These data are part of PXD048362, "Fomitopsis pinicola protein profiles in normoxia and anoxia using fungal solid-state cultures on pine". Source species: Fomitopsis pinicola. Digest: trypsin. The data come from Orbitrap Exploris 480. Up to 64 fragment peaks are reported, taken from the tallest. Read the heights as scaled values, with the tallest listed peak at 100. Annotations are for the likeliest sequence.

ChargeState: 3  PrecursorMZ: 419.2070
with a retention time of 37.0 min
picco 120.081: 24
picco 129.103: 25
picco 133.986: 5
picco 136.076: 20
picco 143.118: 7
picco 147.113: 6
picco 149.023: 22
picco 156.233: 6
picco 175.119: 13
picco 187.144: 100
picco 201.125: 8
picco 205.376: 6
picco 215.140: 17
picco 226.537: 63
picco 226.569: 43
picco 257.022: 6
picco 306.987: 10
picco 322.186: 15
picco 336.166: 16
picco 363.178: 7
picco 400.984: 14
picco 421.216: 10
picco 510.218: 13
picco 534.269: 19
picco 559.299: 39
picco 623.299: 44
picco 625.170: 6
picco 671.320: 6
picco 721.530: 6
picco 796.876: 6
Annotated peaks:
175.119,y1 +R
322.186,y2 +F
534.269,y4 +PD
671.320,y5 +H
336.166,y5++
421.216,y7++ +AV
120.081,Imm-F
Proposed peptides:
1) EGDLAVHPDFR (very strong)
Mods: none
Formula: C55H82N16O18
Mass error: -0.1 ppm
Matched intensity: 18%
Cleavages seen: 5 of 10
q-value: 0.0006
Order not shown by the fragments: E1-L4, A5-V6, P8-D9